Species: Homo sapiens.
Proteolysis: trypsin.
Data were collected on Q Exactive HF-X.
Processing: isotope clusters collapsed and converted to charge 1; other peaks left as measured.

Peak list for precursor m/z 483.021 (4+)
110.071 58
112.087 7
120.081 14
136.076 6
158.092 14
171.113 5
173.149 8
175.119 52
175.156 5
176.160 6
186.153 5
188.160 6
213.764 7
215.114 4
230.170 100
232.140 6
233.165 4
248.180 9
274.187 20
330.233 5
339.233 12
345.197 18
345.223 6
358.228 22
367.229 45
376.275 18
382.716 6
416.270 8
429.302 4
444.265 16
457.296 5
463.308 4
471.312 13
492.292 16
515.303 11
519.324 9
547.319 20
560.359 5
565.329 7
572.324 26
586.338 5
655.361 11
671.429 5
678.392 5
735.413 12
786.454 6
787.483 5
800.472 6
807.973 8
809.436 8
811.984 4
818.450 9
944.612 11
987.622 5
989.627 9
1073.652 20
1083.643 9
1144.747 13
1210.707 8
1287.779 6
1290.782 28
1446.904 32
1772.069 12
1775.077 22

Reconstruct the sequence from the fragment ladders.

Precursor record: m/z 483.021 | charge 4+ | neutral mass 1928.055 Da.

y series, C-terminal end first, starting from the mass of water plus a proton (19.018):
y1 175.119: +156.101 = R
y2 274.187: +99.068 = V
y? 944.612: +670.425 = an unassigned stretch
y? 1073.652: +129.040 = E
y? 1210.707: +137.055 = H
Delta (MH+ - last y): 718.36 = an unassigned stretch

b ladder, read from the N-terminal end, beginning with a proton (1.007):
b1 345.197: +344.190 = D with the terminal +229.16
b2 444.265: +99.068 = V
b3 515.303: +71.038 = A
b4 572.324: +57.021 = G

From b 572.324, y 1210.707 and the neutral mass: 147.04 = M(+15.99)

Result: (tmt)-DVAGM(ox)HE(670.425 Da)VR, incomplete where a mass is shown.

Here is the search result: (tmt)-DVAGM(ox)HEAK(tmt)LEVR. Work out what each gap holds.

AK(tmt)LE weighs 670.422, for the gap of 670.425.
The peptide's calculated mass is 1928.056 Da.

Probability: 99%
Fragment annotation:
- 110.071: imm(H)
- 112.087: imm(R-NH3)
- 158.092: y1-NH3
- 175.119: y1
- 230.170: cleaved tag
- 274.187: y2
- 345.197: b1
- 416.270: a2
- 444.265: b2
- 515.303: b3
- 572.324: b4
- 655.361: b5-CH4SO
- 671.429: internal-EAK(tmt)L
- 944.612: y6
- 1073.652: y7
- 1210.707: y8